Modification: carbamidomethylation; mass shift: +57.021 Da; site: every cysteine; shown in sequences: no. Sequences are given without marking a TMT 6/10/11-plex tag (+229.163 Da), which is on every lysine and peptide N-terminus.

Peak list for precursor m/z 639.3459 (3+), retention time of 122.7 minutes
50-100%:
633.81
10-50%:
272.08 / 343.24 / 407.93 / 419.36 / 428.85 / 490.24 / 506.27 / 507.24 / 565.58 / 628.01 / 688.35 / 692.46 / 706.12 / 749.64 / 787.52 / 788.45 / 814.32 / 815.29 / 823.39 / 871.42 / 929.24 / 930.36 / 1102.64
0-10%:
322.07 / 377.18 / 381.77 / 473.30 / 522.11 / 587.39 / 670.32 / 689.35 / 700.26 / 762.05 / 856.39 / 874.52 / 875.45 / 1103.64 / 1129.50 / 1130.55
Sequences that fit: {"IPFTVSLDNGHSFPR": 0.99}
PTMs: only the fixed ones; Precursor mass error: +0.2 ppm; Share of listed intensity explained: 55%; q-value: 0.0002; Order not shown by the fragments: P2-F3, L7-D8
Fragment annotation: 814.32 y7; 706.12 b11++; 688.35 b4; 787.52 b5 or y14++; 407.93 y7++; 506.27 y4; 565.58 y10++; 823.39 b13++; 419.36 y3; 272.08 y2; 815.29 y7 isotope; 749.64 b12++; 343.24 b1; 1102.64 b8; 871.42 b14++; 587.39 b3; 377.18 y10+++; 689.35 b4 isotope; 670.32 b4-H2O; 1129.50 y10; 522.11 y9++; 700.26 y6; 322.07 y5++; 1103.64 b8 isotope; 874.52 b6

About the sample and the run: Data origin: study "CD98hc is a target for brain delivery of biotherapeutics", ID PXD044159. The sample comes from Homo sapiens. The study engineers an Fc-based transport vehicle binding CD98hc (SLC3A2) to carry antibodies across the blood-brain barrier, and characterises its kinetics and biodistribution in knock-in mice and cynomolgus monkeys. These runs are TMT-multiplexed proteomics of isolated brain vessels (capillaries), likely used to profile membrane transporter targets such as CD98hc at the blood-brain barrier. The runs are two TMT sets, each split into 8 high-pH fractions. The digestion used trypsin. The instrument was Orbitrap Fusion, and the fragmentation method was CID. Expect fragment mass errors of up to 0.5 m/z.